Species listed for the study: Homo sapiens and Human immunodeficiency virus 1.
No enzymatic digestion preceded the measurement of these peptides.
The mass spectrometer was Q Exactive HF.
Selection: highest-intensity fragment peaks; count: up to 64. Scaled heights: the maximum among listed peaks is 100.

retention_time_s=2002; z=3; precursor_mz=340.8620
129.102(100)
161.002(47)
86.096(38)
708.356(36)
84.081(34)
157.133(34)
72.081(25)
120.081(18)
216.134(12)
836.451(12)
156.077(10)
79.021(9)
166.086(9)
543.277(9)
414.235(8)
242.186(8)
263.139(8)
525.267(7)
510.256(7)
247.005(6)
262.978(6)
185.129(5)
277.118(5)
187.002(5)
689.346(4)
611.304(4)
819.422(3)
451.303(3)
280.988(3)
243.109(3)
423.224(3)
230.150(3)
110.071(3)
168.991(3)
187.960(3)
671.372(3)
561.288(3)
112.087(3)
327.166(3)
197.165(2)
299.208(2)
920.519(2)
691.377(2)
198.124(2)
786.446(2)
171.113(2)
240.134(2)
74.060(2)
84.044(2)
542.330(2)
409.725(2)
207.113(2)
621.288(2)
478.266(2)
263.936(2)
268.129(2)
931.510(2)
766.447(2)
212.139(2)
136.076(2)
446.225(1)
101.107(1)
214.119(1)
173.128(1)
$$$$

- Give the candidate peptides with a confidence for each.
  AIKPTSKEF
Certainty: almost certain

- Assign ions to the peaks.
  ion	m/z
imm. T	74.06
imm. E-H2O	84.04
imm. K-NH3	84.08
imm. L/I	86.10
imm. K	101.11
imm. F	120.08
a2	157.13
y1	166.09
b2	185.13
y2-H2O	277.12
y7-H2O²⁺	409.73
int KPTS	414.24
y3	423.22
int TSKE	446.23
y4	510.26
int PTSKE	543.28
y5	611.30
y6	708.36
y7-NH3	819.42
y7	836.45

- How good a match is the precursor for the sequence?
  The m/z calculates to 340.8623, so the error is -1.0 ppm.

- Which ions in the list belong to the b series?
  b2.